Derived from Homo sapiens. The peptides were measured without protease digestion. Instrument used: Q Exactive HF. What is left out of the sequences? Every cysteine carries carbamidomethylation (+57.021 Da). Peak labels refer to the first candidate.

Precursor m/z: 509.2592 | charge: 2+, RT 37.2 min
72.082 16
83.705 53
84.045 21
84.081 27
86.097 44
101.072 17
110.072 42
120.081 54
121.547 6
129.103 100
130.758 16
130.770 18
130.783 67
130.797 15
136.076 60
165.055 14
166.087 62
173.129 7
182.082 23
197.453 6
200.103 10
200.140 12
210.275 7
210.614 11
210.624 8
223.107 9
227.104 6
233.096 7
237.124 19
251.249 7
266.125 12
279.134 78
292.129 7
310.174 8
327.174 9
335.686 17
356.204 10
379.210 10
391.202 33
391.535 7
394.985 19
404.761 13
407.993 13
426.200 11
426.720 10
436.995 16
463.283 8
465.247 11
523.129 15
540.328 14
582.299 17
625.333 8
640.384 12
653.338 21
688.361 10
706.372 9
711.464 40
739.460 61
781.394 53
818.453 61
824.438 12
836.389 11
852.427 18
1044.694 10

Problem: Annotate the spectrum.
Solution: 166.087 y1 +F, 237.124 y2 +A, 200.103 b2 +AQ, 356.204 b3 +R, 582.299 b5 +PE, 653.338 b6 +A, 327.174 b6^2, 781.394 b7 +Q, 391.202 b7^2, 852.427 b8 +A, 426.720 b8^2, 824.438 a8, 426.200 internal PEAQ, 84.045 immonium E-18, 101.072 immonium Q, 120.081 immonium F

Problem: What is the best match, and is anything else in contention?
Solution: AQRPEAQAF (prob. 0.99)